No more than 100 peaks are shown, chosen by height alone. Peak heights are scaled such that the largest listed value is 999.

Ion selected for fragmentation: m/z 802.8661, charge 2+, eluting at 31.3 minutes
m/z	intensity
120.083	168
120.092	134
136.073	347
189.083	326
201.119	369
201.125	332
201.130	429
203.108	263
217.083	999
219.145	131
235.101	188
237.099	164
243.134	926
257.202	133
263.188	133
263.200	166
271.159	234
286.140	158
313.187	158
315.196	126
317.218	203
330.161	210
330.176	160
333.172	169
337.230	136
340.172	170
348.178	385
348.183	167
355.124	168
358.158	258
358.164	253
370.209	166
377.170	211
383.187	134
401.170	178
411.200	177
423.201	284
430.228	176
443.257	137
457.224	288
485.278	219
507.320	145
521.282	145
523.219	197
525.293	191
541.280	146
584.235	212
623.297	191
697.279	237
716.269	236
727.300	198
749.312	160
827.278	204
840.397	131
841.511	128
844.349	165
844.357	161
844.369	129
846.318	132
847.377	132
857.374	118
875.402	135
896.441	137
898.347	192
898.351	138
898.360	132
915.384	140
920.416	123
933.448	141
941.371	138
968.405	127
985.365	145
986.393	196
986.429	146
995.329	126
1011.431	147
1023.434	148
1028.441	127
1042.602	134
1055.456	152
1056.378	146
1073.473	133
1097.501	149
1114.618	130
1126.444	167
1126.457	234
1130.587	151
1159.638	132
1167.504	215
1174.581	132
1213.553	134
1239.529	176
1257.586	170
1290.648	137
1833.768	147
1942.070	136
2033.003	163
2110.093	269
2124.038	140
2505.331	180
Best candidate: DLENDEQAASAISEL (confidence 0.90)
Mods: none
Calculated monoisotopic mass: 1603.7213 Da
Precursor error: -2.3 ppm
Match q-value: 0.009
Annotation: 201.125 (a2); 243.134 (y2-H2O); 330.161 (a3); 348.178 (y3); 358.158 (b3); 443.257 (y4-H2O); 716.269 (b6); 898.347 (b8-NH3); 915.384 (b8); 968.405 (b9-H2O); 986.393 (b9); 1126.457 (b11-H2O); 1239.529 (b12-H2O)

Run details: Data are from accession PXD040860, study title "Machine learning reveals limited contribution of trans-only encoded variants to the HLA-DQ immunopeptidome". The biological source of the sample is Homo sapiens. Recorded for this sample: run type: fraction series; strain: IHW09090; material: HLA-homozygous B lymphoblastoid cells; medium: RPMI with 15% fetal bovine serum and sodium pyruvate; extract: HLA-DQ-bound peptides (SPVL3 antibody affinity eluate); fraction: RP-HPLC fraction 23. These peptides were analyzed without prior protease digestion. Mass spectrometer: TripleTOF 5600.